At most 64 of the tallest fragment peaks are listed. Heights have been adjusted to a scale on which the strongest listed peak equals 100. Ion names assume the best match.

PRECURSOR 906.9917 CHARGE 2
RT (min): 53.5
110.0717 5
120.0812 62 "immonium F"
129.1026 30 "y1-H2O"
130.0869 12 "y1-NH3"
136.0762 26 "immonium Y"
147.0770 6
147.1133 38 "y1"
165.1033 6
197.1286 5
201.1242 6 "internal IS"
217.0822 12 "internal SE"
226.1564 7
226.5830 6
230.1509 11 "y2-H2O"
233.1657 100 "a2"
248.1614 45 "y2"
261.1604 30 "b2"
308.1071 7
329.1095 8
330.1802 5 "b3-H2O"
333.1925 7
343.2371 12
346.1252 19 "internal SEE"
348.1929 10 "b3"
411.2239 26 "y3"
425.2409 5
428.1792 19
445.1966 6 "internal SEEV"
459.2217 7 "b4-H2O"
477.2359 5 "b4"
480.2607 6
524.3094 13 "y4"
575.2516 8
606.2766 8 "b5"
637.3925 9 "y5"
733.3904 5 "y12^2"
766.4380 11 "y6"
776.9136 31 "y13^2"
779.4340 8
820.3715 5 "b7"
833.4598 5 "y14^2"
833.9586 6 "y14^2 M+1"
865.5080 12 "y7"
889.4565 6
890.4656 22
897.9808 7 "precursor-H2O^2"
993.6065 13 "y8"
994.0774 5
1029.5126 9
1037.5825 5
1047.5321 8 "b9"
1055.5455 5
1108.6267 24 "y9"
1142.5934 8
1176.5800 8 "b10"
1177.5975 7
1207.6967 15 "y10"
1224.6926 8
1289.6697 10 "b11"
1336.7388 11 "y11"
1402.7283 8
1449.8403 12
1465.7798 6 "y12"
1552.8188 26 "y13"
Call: FISEEVDKVELLYTK (99%)
PTMs: none
Chemical formula: C84H133N17O27
Calculated monoisotopic mass: 1811.9557 Da
Mass error: +7.3 ppm
Intensity explained: 76%
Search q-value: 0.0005
Termini: one end was not made by the enzyme
Residues the ladder does not order: none

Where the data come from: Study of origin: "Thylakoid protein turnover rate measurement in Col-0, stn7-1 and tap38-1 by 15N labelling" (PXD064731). Species: Arabidopsis thaliana. Protease for the digest: trypsin. Instrument and fragmentation method: Orbitrap Exploris 240, HCD.